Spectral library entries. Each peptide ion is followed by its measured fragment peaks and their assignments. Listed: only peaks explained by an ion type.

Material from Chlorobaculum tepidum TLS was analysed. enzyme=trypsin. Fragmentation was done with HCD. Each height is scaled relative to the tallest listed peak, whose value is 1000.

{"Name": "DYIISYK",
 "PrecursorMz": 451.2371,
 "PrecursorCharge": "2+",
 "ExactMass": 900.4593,
 "mz_values": [183.113, 199.180, 201.124, 227.175, 251.103, 279.098, 292.166, 296.197, 310.177, 314.208, 397.209, 492.283, 510.293, 623.378],
 "intensity_values": [35, 83, 44, 87, 1000, 146, 29, 50, 192, 34, 362, 33, 293, 323],
 "annotation": ["IS-H2O internal", "II-CO internal", "IS internal", "II internal", "a(2)", "b(2)", "y(2)-H2O", "IIS-H2O internal", "y(2)", "IIS internal", "y(3)", "y(4)-H2O", "y(4)", "y(5)"]}
Certainty: probable, 95%

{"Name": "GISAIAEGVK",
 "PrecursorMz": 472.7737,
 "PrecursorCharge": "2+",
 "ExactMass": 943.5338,
 "mz_values": [240.134, 258.108, 258.145, 303.203, 311.170, 329.183, 432.245, 503.282, 616.367, 687.402, 774.435],
 "intensity_values": [257, 106, 186, 307, 95, 144, 199, 481, 270, 173, 1000],
 "annotation": ["b(3)-H2O", "AEG internal", "b(3)", "y(3)", "b(4)-H2O", "b(4)", "y(4)", "y(5)", "y(6)", "y(7)", "y(8)"]}
Certainty: secure, 99%